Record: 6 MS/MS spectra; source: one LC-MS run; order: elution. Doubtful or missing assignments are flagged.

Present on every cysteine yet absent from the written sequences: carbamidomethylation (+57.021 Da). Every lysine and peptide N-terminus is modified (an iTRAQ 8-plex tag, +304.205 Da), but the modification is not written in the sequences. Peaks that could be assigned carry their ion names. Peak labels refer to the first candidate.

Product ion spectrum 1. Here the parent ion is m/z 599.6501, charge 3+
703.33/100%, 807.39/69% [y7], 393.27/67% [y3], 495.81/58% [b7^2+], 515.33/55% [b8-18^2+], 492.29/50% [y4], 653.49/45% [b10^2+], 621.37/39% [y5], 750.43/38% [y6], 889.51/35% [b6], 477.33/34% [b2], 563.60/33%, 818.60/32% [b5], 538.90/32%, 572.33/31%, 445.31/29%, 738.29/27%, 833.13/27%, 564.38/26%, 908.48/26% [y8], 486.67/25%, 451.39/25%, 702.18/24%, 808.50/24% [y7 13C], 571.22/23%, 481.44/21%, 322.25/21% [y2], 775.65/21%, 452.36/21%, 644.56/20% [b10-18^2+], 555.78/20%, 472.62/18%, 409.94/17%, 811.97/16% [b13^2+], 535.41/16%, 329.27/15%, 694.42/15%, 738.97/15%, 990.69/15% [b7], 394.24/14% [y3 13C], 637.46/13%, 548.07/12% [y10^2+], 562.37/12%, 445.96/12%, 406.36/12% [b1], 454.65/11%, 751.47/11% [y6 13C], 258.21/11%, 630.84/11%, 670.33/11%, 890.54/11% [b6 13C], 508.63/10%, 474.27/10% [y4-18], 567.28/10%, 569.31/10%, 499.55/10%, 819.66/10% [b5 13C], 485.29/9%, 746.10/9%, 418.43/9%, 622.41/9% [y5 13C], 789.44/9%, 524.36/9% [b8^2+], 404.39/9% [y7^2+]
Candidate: TALIN[Deamidated]ATGEEVAM[Oxidation]R (firm)
Mods: deamidation on N5 and oxidation on M13 | Chemical formula: C68[13C]7H129N20[15N]O27S | Calculated monoisotopic mass: 1795.9293 Da | Precursor mass error: -0.4 ppm | Intensity explained: 50%

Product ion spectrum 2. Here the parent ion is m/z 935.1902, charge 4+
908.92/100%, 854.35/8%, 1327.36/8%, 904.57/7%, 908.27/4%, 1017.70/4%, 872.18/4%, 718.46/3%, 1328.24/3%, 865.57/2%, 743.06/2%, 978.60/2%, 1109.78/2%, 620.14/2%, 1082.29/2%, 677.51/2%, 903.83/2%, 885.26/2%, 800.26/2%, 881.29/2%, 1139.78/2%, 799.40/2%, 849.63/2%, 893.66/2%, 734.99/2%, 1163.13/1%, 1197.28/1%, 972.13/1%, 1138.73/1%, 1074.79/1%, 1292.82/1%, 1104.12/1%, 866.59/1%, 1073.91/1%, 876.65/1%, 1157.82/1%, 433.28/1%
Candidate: no confident match

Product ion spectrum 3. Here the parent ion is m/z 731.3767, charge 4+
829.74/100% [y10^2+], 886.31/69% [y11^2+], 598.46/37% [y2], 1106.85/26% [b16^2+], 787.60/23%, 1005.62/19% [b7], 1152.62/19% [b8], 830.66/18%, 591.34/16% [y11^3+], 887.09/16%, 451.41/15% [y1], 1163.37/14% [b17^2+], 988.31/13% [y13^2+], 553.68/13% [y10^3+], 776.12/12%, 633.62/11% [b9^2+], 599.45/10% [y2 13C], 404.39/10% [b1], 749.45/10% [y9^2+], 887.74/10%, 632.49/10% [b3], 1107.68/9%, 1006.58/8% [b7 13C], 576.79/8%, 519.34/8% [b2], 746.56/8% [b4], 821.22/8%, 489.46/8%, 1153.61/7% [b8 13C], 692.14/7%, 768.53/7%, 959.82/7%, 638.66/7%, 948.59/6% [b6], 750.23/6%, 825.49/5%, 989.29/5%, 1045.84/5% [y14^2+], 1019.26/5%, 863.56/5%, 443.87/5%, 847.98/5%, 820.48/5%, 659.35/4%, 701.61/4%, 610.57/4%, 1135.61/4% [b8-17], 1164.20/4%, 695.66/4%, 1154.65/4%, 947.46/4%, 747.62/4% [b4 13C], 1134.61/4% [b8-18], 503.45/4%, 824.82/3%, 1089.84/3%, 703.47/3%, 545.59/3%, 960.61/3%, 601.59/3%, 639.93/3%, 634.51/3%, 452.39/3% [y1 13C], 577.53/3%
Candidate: VDLNSN[Deamidated]GFICDYELHELFK (good)
Mods: deamidation on N6 | Chemical formula: C118[13C]14H200N30[15N]2O40S | Calculated monoisotopic mass: 2921.4731 Da | Precursor mass error: +1.6 ppm | Intensity explained: 65%

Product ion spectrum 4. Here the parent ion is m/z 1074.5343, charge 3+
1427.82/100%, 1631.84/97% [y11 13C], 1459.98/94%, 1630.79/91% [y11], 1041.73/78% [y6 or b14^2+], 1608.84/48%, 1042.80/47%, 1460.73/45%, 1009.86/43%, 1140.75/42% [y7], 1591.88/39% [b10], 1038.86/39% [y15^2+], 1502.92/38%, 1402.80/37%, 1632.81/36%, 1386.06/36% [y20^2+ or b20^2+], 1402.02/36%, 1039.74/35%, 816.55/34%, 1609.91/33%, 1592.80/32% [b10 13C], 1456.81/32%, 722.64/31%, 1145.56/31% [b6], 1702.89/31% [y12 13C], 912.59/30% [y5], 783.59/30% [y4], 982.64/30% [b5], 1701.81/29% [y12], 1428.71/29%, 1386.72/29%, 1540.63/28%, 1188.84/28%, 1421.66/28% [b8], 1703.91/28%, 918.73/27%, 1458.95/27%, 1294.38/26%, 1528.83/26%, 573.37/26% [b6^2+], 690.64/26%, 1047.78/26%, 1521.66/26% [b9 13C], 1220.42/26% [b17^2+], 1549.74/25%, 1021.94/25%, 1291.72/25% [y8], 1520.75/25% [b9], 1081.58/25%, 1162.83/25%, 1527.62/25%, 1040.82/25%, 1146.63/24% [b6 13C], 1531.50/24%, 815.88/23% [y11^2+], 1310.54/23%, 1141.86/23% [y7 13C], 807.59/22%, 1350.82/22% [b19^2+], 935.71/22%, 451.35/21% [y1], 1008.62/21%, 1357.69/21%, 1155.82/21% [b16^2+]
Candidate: M[Oxidation]LCEQYYLVAPELEVEEFNAK, carrying a sodium ion in place of a proton (+21.982 Da) at an undetermined site (good)

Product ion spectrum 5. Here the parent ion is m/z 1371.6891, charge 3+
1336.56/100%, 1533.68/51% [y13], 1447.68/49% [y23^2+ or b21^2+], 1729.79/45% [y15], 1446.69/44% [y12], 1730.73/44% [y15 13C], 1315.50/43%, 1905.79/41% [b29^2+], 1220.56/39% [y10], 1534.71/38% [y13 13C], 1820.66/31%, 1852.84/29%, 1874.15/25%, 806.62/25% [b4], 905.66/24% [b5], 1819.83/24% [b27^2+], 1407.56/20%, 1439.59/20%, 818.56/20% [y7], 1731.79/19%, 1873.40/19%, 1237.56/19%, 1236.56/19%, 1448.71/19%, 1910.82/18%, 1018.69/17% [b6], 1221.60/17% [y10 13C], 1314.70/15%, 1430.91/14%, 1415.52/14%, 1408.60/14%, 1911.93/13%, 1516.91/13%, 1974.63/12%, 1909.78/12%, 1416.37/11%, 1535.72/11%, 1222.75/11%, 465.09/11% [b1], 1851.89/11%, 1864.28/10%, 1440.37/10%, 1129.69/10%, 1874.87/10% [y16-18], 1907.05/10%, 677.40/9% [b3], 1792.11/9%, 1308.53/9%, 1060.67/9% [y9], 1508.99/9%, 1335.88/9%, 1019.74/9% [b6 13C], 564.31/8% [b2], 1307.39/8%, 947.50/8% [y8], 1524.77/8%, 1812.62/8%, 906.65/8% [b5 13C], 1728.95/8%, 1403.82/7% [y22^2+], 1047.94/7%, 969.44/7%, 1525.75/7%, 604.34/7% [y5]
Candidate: CVLEVISDSLSKPSPM[Dioxidation]PVSPECLETLQGDER (fair)

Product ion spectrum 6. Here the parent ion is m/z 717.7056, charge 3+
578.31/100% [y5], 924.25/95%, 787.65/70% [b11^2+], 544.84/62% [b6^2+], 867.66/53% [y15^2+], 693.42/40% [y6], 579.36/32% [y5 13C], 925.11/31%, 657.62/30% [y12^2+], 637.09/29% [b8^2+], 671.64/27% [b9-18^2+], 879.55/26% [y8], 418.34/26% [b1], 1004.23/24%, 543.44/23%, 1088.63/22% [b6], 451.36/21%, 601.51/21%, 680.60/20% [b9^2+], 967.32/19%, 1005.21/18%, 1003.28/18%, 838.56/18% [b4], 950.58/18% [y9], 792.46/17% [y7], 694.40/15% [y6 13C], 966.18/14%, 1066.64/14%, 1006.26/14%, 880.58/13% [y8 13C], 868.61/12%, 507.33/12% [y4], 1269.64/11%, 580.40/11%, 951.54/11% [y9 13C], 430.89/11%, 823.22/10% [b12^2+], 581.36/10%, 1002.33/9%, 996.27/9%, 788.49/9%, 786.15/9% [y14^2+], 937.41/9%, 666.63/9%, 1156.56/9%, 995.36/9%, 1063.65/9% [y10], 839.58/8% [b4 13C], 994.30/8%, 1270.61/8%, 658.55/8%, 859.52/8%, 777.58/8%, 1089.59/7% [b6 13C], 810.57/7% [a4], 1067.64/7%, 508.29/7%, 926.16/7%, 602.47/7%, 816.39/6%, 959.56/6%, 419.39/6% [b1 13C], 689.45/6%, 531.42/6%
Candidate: LYQEVEIASVDAFQGR and a sodium ion in place of a proton (+21.982 Da), position not fixed by the fragments (good)

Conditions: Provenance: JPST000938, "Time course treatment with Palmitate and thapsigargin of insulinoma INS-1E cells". The sample was sourced from Rattus rattus. Sample conditions: material: INS-1E insulinoma cells; strain: INS-1E. Cleavage enzyme: trypsin. MS/MS on LTQ Orbitrap Velos, fragmentation by CID. Fragment masses are of low resolution, good to about 0.5 m/z.